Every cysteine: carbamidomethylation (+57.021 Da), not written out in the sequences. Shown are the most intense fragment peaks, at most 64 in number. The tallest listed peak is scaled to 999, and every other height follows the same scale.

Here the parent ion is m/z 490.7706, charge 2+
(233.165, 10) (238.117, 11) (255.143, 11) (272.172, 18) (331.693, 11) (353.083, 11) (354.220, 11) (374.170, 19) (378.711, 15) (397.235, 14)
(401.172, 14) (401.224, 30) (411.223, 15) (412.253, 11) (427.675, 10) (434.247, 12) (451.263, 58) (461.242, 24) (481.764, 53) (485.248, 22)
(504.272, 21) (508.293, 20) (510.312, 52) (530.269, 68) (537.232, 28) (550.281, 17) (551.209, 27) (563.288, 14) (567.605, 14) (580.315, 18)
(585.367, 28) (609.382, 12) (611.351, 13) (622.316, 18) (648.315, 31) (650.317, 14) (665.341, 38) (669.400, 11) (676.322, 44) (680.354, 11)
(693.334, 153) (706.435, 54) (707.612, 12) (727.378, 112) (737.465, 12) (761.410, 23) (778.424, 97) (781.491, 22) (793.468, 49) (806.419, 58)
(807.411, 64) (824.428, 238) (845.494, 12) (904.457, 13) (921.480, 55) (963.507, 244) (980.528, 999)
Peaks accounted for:
374.170  int PFE
401.224  b3
434.247  y3-NH3
451.263  y3
481.764  precursor-H2O^2+
530.269  b4
537.232  int PFEY
563.288  y4-NH3
580.315  y4
650.317  int PFEYL
665.341  a5
693.334  b5
727.378  y5
778.424  a6
806.419  b6
807.411  y6-NH3
824.428  y6
980.528  precursor
Match: RPFEYLR
ID confidence: almost certain
Mods: none; Molecular formula: C46H69N13O11; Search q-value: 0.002; Taxon: Mus musculus; Measured neutral mass: 979.527 Da

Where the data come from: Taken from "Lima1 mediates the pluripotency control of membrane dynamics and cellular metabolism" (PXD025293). Sample organism: Mus musculus. Experimental condition: treatment: proximity-dependent biotinylation of Lima1 interactors; extract: anti-biotin antibody enrichment of biotinylated peptides. Digestion protease: trypsin. Instrument | timsTOF Pro. Peaks come from MaxQuant's processed lists, in which most multiply charged fragments are given as 1+.